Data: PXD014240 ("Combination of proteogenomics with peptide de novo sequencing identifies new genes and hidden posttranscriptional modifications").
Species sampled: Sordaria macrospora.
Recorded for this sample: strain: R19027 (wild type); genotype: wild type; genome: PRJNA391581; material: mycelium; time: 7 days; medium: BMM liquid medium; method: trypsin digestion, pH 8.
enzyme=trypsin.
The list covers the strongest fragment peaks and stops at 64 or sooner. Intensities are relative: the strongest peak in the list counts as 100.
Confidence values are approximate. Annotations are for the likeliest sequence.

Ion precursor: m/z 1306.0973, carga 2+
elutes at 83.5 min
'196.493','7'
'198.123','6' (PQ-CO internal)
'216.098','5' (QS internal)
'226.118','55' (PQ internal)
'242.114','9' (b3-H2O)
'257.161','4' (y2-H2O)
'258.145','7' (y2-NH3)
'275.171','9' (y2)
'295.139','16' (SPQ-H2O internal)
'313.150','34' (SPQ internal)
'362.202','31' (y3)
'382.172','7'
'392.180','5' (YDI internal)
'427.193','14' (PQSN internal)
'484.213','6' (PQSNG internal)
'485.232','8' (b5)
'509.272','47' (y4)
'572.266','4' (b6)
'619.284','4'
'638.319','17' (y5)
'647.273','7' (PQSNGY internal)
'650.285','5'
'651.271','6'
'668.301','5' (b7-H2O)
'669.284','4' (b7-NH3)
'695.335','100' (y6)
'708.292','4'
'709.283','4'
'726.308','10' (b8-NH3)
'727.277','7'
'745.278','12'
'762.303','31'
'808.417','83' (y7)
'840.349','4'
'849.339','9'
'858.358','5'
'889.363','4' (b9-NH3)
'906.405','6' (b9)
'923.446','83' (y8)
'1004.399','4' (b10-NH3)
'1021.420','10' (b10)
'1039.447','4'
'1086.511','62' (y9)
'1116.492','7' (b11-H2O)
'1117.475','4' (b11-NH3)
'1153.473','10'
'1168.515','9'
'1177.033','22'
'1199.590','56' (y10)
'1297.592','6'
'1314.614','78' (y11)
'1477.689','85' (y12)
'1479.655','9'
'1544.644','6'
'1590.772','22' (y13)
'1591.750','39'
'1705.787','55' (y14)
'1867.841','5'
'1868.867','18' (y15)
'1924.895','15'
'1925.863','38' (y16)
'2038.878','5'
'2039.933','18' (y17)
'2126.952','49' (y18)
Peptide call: ATSPQSNGYDIYDLYDLGEFSQK (confident)
Mods: none; Formula: C116H167N27O42; Theoretical neutral mass: 2610.1762 Da; Bond coverage: 17 of 22; From protein: Glycosyl hydrolase family 13 catalytic domain-containing protein (SMACR_08188, A0A8S8ZMW5); Position in protein: 70-92; Species: Sordaria macrospora